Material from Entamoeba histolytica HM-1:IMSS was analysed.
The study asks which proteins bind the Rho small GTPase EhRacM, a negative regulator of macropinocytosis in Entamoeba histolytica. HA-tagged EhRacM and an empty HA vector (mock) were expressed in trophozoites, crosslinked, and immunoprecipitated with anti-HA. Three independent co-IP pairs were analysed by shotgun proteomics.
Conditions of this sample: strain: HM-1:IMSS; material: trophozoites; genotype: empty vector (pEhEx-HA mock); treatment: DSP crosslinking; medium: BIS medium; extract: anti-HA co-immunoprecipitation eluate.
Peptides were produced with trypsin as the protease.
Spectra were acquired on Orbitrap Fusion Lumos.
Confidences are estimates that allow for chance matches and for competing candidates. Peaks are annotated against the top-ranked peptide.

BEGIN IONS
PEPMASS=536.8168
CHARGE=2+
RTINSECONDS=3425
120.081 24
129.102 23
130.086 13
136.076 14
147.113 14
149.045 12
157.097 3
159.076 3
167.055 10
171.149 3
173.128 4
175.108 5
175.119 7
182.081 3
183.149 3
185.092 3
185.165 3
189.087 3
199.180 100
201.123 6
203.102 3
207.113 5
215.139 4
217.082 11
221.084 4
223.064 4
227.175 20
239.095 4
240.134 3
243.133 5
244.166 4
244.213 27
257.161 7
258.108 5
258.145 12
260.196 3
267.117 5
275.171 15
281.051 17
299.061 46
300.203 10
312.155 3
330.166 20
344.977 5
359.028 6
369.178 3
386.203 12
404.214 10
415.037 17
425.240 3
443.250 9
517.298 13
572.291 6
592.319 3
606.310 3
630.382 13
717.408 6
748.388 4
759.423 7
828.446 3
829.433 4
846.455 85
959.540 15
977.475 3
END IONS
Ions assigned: 129.102 y1-H2O, 130.086 y1-NH3, 147.113 y1, 173.128 int. IS-CO, 189.087 int. SE-CO, 199.180 a2, 201.123 int. IS, 215.139 int. EL-CO, 217.082 int. SE, 227.175 b2, 243.133 int. EL, 257.161 y2-H2O, 258.108 int. EQ, 258.145 y2-NH3, 275.171 y2, 312.155 int. ISE-H2O, 330.166 int. ISE, 386.203 y3-H2O, 404.214 y3, 425.240 b4-H2O, 443.250 b4, 517.298 y4, 630.382 y5, 759.423 y6, 828.446 y7-H2O, 829.433 y7-NH3, 846.455 y7, 959.540 y8
Assignment: IISELLEQK
Estimated confidence: very high, 99%
Molecular formula: C48H85N11O16; Precursor mass error: +1.4 ppm; Intensity explained: 61%; Bonds covered: 8 of 8; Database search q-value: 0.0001; Protein: Diaphanous protein, homolog 2, putative (EHI_197550, C4LVH1); Organism: Entamoeba histolytica; Precursor neutral mass: 1071.619 Da; Order taken from the database: none